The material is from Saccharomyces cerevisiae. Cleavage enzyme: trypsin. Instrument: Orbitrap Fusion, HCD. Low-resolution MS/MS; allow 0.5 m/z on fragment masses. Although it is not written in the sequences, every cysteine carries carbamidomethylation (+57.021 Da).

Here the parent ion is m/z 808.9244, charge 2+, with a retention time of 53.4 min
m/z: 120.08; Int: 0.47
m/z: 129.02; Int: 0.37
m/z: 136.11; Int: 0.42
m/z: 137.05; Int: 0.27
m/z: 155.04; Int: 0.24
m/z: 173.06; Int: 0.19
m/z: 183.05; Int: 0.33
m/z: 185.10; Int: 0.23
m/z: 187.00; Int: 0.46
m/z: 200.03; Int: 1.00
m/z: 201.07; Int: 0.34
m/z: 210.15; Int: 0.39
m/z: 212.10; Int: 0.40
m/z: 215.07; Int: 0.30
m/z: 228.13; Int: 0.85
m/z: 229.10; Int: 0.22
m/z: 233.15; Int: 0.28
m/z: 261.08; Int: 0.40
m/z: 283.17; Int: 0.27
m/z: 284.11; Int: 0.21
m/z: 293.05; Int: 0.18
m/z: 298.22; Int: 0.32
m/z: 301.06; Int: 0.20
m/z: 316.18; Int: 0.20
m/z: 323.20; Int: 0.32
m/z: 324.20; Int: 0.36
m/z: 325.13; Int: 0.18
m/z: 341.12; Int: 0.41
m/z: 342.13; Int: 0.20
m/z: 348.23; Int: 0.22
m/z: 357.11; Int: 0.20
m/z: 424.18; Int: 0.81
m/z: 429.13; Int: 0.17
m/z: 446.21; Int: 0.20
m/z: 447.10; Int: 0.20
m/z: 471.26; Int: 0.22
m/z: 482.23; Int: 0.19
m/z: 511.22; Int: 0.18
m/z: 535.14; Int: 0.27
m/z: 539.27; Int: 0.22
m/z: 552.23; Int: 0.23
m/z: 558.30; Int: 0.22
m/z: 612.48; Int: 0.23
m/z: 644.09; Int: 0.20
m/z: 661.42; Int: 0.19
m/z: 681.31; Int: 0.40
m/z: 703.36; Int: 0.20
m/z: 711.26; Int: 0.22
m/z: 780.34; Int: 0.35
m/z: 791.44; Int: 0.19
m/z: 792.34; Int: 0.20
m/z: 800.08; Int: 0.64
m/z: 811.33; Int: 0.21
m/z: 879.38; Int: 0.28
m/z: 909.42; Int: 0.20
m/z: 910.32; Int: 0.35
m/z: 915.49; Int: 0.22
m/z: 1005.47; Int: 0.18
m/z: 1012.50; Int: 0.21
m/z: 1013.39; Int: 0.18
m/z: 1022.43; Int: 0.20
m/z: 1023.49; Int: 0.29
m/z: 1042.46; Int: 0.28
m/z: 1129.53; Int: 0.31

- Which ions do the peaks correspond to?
  y1	155.04
y2	212.10
y4	424.18
y5	552.23
y6	681.31
y7	780.34
y8	879.38
y9	1042.46
y10	1129.53
b2	228.13
b3	341.12
b2-H2O	210.15
b3-H2O	323.20
b3-NH3	324.20
b4-NH3	471.26
b5-NH3	558.30
a2	200.03
p-H2O^2	800.08
immonium F	120.08
immonium Y	136.11

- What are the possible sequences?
  QVIFSYVVEQPDGK(+8), 99%

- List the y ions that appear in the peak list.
  y1, y2, y4, y5, y6, y7, y8, y9 and y10.

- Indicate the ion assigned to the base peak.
  m/z: 200.03 | Ion: a2 | Description: the first 2 residues (QV), charge 1+, minus CO

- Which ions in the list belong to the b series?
  b2 and b3.

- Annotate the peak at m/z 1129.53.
  The signal at m/z 1129.53 corresponds to y10, namely the last 10 residues (SYVVEQPDGK), charge 1+.